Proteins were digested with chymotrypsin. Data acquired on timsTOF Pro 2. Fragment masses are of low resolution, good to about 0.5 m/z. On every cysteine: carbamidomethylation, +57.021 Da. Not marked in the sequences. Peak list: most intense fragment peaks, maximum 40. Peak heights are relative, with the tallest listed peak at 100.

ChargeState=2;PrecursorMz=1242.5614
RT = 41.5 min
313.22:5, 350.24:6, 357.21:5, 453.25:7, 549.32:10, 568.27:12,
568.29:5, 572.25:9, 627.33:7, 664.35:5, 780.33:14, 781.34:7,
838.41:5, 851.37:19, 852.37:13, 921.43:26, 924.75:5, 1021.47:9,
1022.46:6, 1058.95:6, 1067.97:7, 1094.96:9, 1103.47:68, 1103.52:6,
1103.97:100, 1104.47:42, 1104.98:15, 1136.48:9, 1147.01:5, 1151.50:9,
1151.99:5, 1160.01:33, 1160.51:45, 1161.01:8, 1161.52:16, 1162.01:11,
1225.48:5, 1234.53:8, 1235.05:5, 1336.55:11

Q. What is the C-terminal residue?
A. That is phenylalanine (F).

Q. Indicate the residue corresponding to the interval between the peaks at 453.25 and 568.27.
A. For a gap of 115.02, the match is aspartate (D), with residue mass 115.03.

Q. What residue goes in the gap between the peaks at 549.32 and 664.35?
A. The observed gap, 115.03, agrees with the residue mass of aspartate (D), 115.03.

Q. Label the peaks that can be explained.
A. 350.24 = y3, 453.25 = b4, 549.32 = y5, 568.27 = b5, 664.35 = y6, 780.33 = b7, 781.34 = b7 isotope, 851.37 = b8, 852.37 = b8 isotope, 921.43 = y8, 1021.47 = b10, 1022.46 = b10 isotope, 1067.97 = b20^2+, 1103.97 = b21^2+, 1136.48 = b11, 1151.50 = y21^2+, 1160.51 = b22^2+, 1336.55 = b13

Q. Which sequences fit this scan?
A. [Gln->pyro-Glu]-QANRDPDAGIDEAQVEQDAQALF (prob. 99%)

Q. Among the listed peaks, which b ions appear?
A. b4, b5, b7, b8, b10, b11, b13, b20, b21 and b22.